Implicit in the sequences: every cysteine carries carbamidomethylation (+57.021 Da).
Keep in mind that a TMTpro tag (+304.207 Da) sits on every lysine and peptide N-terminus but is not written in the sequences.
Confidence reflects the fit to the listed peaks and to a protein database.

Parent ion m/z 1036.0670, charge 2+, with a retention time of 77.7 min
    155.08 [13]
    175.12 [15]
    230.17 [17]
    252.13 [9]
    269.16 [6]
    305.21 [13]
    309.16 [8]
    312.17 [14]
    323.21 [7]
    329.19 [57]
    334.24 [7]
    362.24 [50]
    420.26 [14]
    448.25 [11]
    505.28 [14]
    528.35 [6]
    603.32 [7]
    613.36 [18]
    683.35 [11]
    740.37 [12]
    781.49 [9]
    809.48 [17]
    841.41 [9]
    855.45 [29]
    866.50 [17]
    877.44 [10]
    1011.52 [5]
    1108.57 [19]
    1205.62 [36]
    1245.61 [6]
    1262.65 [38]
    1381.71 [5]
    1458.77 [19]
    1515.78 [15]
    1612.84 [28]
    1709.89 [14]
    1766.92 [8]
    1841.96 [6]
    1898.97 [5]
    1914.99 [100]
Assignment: GPPGPVGPPGLTGPAGEPGR - 0.99
Calculated monoisotopic mass: 2070.1183 Da | Explained intensity: 75% | Stretches of unproven order: P5-V6, G10-L11, P14-E17, P18-G19
Labelled peaks: {"175.12": "y1", "329.19": "y3", "683.35": "y7", "740.37": "y8", "841.41": "y9", "1011.52": "y11", "1108.57": "y12", "1205.62": "y13", "603.32": "y13++", "1262.65": "y14", "1458.77": "y16", "1515.78": "y17", "1612.84": "y18", "1709.89": "y19", "855.45": "y19++", "362.24": "b1", "613.36": "b4", "809.48": "b6", "866.50": "b7", "312.17": "y3-NH3", "1245.61": "y14-NH3", "334.24": "a1", "528.35": "a3", "781.49": "a6", "155.08": "internal-PG", "252.13": "internal-PPG", "309.16": "internal-GPPG", "448.25": "internal-PPGPV", "505.28": "internal-PPGPVG", "305.21": "whole tag"}

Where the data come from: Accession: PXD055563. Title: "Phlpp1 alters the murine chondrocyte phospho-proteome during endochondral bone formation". In terms of species, the sample is from Mus musculus. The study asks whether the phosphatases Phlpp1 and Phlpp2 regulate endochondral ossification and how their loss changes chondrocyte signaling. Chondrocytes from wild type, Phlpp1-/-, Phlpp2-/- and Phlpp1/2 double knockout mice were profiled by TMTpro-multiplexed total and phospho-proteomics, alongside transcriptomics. Sample conditions: material: chondrocytes; extract: total protein (unenriched); fraction: 02. The peptides come from proteins digested with trypsin. Tandem mass spectra were obtained on Orbitrap Fusion Lumos.